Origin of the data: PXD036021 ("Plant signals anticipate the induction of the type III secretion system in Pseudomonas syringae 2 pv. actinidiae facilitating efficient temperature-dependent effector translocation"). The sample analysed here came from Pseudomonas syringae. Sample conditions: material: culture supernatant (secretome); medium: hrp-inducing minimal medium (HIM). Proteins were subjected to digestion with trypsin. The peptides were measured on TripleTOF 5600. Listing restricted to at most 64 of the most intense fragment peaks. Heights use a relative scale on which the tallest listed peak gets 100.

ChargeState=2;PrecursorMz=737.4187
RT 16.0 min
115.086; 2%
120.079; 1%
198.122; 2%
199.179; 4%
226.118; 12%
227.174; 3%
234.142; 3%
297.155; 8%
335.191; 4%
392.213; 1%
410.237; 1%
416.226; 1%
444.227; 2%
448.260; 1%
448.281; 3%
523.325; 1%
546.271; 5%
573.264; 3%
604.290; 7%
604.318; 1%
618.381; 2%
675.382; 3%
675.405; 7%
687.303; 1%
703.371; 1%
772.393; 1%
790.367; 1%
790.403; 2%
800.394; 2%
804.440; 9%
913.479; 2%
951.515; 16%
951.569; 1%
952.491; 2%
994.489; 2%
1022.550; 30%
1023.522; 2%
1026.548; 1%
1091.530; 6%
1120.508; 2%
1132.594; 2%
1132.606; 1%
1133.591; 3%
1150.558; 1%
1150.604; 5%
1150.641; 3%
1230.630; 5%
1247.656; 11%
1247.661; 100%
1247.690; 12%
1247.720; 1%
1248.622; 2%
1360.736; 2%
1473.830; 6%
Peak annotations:
120.079 imm F
198.122 internal-PQ-CO
199.179 a2
226.118 internal-PQ
227.174 b2
234.142 y2
297.155 internal-PQA
335.191 y3
410.237 internal-LPQA
444.227 internal-PQAF
448.281 y4
523.325 b5
573.264 internal-PQAFE
618.381 y6
675.405 y7
804.440 y8
913.479 b9
951.515 y9
1022.550 y10
1026.548 b10
1132.594 y11-H2O
1133.591 y11-NH3
1150.604 y11
1230.630 y12-NH3
1247.661 y12
1360.736 y13
1473.830 p
Possible identities:
* LLPQAFEGGILTSK: near certain
Mods: none
Molecular formula: C68H112N16O20
Precursor mass error: -0.7 ppm
Matched intensity: 76%
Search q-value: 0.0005